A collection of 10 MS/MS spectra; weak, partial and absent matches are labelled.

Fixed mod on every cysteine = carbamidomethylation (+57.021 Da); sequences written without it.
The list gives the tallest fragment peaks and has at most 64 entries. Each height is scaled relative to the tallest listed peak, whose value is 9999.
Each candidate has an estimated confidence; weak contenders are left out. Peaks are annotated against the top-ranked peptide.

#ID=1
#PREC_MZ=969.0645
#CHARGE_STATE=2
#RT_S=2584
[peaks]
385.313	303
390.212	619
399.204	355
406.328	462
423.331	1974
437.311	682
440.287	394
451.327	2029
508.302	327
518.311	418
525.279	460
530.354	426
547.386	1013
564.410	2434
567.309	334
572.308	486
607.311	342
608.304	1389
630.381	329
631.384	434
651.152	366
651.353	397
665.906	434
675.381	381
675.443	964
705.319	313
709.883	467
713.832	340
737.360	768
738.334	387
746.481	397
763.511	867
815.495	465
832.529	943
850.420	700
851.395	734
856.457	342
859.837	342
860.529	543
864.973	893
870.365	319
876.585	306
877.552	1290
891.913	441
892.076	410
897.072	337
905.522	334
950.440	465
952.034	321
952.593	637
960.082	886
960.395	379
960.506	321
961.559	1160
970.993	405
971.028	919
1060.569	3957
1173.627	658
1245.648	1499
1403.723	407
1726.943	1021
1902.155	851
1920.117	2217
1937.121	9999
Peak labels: -
ID: none found

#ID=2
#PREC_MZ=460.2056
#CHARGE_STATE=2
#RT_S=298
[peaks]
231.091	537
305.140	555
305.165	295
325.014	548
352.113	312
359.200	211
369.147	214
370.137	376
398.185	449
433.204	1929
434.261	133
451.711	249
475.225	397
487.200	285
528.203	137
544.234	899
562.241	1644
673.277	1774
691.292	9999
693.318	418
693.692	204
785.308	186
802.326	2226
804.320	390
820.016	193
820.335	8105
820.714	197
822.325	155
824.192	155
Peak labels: 433.204: y3 | 487.200: b4 | 544.234: y4-H2O | 562.241: y4 | 673.277: y5-H2O | 691.292: y5 | 802.326: y6-H2O | 820.335: y6
ID: VEEEEER
Probability correct: 85%
Lower-ranked matches: none
Elemental formula: C36H58N10O18 | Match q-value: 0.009

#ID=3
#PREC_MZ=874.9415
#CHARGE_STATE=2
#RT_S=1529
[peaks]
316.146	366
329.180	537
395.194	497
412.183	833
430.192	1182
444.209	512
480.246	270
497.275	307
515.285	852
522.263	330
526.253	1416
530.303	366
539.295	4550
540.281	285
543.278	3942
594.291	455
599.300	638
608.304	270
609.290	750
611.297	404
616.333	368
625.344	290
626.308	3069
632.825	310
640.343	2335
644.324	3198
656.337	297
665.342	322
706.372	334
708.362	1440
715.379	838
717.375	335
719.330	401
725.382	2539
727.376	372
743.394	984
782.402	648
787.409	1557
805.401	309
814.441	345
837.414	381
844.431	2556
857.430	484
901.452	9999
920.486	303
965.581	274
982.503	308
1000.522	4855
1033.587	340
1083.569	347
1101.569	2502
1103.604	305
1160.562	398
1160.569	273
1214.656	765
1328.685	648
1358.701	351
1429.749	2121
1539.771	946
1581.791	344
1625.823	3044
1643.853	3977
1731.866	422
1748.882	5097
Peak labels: -
ID: unassigned

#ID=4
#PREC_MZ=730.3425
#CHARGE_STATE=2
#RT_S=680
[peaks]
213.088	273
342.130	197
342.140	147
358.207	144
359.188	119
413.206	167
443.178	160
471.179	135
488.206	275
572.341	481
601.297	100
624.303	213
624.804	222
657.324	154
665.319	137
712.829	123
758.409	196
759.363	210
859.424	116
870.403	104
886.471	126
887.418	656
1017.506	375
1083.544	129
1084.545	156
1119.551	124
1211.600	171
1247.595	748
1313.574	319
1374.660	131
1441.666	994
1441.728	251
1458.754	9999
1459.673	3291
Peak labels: -
ID: unidentified

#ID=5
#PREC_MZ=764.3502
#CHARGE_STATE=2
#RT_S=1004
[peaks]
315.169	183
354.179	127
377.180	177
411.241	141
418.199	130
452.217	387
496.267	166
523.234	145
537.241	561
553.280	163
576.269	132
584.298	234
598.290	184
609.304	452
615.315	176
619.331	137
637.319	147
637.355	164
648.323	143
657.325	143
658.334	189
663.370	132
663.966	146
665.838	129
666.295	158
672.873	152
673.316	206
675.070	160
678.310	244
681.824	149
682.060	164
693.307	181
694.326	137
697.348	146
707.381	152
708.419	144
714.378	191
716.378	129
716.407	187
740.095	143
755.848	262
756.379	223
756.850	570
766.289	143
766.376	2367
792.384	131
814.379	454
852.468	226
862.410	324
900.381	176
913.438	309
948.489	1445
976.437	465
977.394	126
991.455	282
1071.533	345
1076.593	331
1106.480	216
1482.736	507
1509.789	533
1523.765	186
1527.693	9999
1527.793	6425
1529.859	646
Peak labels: 537.241: b5 | 666.295: b6 | 862.410: y7 | 991.455: y8 | 1106.480: y9 | 1527.693: parent
ID: HGNLDEAVEECVR
Probability correct: 35%
Lower-ranked matches: none

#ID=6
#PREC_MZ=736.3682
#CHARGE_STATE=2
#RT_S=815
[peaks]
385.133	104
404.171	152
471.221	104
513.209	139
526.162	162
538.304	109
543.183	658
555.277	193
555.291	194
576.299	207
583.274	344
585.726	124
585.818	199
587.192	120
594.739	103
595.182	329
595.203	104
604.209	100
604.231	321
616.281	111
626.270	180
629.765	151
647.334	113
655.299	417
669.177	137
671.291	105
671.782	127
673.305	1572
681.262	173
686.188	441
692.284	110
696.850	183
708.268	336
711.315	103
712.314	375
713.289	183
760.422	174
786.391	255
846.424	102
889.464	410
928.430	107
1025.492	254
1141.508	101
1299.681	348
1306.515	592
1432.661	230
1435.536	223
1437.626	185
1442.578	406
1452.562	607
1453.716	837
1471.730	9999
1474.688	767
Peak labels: -
ID: not identified

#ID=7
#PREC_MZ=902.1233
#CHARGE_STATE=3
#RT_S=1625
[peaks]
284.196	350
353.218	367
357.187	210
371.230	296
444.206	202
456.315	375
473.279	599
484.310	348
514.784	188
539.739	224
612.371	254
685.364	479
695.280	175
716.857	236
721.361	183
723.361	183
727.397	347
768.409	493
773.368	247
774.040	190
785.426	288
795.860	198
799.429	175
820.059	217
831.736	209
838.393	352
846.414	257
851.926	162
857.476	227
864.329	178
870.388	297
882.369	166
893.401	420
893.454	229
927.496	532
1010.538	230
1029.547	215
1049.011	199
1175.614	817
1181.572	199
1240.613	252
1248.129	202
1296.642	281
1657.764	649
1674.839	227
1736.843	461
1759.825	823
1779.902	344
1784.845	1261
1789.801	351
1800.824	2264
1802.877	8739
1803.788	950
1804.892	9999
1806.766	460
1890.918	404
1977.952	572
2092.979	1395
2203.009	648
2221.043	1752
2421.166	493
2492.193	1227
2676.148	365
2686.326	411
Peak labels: -
ID: no reliable match

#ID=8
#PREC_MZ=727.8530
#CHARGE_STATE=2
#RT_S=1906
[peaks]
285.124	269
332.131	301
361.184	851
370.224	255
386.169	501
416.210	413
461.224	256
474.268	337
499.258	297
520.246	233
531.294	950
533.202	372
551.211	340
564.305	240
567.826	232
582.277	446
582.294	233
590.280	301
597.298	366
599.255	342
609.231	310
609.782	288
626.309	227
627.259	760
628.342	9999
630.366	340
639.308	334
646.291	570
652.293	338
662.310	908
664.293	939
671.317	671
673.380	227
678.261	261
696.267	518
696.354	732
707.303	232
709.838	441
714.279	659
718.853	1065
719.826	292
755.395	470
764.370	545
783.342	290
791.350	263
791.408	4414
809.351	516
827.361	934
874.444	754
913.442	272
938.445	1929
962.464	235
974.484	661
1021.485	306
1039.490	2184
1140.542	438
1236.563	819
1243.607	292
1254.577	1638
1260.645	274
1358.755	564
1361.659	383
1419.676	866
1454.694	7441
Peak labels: -
ID: unidentified

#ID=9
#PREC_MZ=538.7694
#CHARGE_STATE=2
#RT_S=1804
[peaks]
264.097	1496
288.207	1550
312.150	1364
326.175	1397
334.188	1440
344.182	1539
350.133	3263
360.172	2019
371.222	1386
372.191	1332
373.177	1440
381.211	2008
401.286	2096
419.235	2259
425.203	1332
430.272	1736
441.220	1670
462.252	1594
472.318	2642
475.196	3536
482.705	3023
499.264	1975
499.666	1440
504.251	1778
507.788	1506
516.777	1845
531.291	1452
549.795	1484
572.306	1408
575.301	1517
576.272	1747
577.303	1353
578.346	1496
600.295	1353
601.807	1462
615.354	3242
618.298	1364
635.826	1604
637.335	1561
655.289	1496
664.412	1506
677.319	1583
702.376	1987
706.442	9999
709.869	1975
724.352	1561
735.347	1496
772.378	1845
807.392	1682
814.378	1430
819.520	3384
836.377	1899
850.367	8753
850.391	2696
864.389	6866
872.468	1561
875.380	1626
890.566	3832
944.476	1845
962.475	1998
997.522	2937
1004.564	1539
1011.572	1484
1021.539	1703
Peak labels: -
ID: unidentified

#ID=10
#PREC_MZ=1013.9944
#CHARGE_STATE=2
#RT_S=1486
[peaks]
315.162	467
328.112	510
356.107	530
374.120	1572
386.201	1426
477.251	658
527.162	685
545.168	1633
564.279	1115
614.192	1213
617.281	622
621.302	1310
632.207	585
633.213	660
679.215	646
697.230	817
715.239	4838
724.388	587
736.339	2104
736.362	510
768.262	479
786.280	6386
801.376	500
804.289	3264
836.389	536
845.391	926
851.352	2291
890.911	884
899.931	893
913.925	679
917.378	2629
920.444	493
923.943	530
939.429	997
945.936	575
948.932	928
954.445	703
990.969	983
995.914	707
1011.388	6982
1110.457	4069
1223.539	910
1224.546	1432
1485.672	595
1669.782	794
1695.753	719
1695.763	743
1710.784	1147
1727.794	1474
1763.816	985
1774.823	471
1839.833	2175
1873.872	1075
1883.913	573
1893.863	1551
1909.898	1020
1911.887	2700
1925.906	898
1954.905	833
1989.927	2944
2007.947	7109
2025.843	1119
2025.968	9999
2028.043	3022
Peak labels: -
ID: no reliable match

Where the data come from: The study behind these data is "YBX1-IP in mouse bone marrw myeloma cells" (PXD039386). Material from Mus musculus was analysed. Cell lysis, YBX1 immunoprecipitation, SDS-PAGE, in-gel reduction (DTT), alkylation (iodoacetamide) and trypsin digestion, peptide extraction with acetonitrile/formic acid; LC-MS/MS on Q Exactive HF. Sample conditions: material: bone marrow myeloma cells; treatment: immunoprecipitation with anti-YBX1 antibody; extract: YBX1 immunoprecipitate, in-gel trypsin digest. Digestion was done with trypsin. Setup: Q Exactive HF, CID.